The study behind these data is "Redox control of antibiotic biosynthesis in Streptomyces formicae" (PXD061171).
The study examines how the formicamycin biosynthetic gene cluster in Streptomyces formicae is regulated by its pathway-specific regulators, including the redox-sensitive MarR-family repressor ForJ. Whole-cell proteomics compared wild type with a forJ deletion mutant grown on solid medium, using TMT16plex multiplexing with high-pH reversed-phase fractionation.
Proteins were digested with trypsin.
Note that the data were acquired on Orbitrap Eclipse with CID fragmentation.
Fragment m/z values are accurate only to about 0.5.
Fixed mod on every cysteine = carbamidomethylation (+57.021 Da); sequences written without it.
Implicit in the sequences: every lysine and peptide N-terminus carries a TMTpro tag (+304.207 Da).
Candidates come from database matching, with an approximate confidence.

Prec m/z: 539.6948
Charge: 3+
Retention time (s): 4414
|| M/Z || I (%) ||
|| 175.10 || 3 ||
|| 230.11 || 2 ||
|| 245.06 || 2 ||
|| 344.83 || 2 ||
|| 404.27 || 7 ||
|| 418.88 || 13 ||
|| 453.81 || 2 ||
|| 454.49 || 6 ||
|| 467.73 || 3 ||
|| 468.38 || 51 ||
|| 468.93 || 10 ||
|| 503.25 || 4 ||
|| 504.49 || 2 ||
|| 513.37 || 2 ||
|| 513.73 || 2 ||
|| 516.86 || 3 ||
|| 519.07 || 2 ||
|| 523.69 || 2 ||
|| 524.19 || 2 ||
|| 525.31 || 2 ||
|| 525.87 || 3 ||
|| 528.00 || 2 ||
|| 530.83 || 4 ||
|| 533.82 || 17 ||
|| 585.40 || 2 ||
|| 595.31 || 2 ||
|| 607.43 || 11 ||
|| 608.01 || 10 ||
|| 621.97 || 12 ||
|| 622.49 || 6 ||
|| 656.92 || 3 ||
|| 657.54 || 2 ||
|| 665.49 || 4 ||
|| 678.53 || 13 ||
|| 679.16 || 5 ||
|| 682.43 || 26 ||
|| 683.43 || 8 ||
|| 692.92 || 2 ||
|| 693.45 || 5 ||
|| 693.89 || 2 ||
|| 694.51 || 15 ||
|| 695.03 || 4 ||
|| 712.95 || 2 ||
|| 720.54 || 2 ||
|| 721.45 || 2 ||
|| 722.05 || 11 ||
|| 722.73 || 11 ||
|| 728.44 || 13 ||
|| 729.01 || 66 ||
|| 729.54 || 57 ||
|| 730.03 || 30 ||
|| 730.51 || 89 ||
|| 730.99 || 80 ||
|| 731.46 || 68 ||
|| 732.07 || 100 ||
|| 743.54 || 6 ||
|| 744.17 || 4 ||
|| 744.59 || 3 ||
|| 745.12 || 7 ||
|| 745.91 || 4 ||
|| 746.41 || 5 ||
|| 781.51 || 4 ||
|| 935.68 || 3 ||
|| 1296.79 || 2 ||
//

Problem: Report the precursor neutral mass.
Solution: The neutral mass is 1616.063 Da, from (m/z − 1.00728) × 3.

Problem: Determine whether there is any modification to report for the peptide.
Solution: Modifications to report: none.

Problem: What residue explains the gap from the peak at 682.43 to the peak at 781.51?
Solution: Subtraction gives 99.08, which matches the residue mass of valine (V) (99.07).

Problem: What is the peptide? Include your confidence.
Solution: VKVPPLLSR [very strong, 99%]

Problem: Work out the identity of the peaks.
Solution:
  175.10 y1
  404.27 b1
  418.88 b2^2
  468.38 b3^2
  516.86 b4^2
  533.82 precursor-18^3
  585.40 y5
  607.43 y8^2
  621.97 b6^2
  665.49 y6-17
  678.53 b7^2
  682.43 y6
  683.43 y6 M+1
  722.05 b8^2
  781.51 y7
  935.68 b3

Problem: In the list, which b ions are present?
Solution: b1, b2, b3, b4, b6, b7 and b8.